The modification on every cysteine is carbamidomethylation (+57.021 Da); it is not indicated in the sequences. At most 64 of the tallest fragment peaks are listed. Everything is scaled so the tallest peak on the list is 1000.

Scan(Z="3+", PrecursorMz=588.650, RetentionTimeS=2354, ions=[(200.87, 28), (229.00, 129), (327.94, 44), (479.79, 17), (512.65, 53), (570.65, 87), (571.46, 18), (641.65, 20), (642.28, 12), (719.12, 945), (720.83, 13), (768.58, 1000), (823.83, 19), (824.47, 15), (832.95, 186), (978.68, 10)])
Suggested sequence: VEVPFTLEFQGDRVK [highly likely, 90%]
Mods: none
Chemical formula: C81H126N20O24
Explained intensity: 92%
Backbone bonds with an ion: 3 of 14
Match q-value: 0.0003
Protein's organism: Akkermansia muciniphila
Interpreted peaks:
mz,ion
719.12,y(12)++
768.58,y(13)++ +V
512.65,y(13)+++
832.95,y(14)++ +E
229.00,b(2) +VE
327.94,b(3) +V
200.87,a(2)

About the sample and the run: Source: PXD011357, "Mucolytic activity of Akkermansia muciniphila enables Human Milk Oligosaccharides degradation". organism=Akkermansia muciniphila ATCC BAA-835. The sample: strain: Muc T (ATCC BAA-835); material: cells; genotype: wild type; medium: basal medium with 0.5% purified mucin; time: 15 h. Peptides were generated by digestion with trypsin. The spectra come from LTQ Orbitrap, and fragmentation was by CID. Fragments were measured at unit resolution, so match them within 0.5 m/z.